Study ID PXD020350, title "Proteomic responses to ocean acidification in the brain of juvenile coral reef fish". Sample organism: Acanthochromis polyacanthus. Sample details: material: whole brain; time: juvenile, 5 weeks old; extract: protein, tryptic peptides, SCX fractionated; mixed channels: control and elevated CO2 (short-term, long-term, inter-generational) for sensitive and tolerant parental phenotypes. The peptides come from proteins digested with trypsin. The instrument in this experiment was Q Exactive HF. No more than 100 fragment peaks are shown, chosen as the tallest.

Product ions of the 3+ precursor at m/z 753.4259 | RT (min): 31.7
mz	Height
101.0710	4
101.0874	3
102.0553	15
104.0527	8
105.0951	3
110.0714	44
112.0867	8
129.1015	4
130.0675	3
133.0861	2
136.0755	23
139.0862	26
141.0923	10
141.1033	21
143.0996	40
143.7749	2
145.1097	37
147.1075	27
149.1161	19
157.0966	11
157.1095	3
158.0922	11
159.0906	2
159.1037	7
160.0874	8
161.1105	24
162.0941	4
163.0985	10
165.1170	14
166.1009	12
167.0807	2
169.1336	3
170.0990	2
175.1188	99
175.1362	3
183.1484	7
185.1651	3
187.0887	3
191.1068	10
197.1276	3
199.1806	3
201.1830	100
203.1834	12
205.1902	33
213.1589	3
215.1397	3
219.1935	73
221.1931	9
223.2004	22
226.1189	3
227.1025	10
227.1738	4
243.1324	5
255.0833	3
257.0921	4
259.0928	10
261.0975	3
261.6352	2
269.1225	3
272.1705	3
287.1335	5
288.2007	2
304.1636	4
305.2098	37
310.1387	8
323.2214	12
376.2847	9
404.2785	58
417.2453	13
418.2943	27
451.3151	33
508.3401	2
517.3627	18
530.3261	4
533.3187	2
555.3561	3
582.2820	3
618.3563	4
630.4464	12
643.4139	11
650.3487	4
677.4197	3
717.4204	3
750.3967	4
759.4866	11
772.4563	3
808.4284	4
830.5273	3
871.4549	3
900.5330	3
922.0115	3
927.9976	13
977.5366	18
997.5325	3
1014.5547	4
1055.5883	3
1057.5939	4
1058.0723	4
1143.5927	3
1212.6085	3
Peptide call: (+304.21)-VLLEAERENQELLLER (0.99)
Elemental formula: C91[13C]7H168N27[15N]O32; Calculated monoisotopic mass: 2257.2585 Da; Error: -1.1 ppm; Matched intensity: 30%; Bonds covered: 14 of 15; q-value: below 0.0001; Order not fixed by the main ion series: N9-Q10
Peak identities: y1 = 175.1188, b1 = 404.2785, tag ion = 305.2098, b2 = 517.3627, imm E = 102.0553, y15^2 = 927.9976, y3 = 417.2453, b3 = 630.4464, y5 = 643.4139, y1-NH3 = 158.0922, b4 = 759.4866, a1 = 376.2847, imm R-NH3 = 112.0867, y2-NH3 = 287.1335, y4 = 530.3261, y12^2 = 750.3967, y8 = 1014.5547, y2 = 304.1636, imm Q = 101.0710, b11^2 = 808.4284, y10^2 = 650.3487, y9 = 1143.5927, y14^2 = 871.4549, y8-NH3 = 997.5325, y1-H2O = 157.1095, b5 = 830.5273, y6 = 772.4563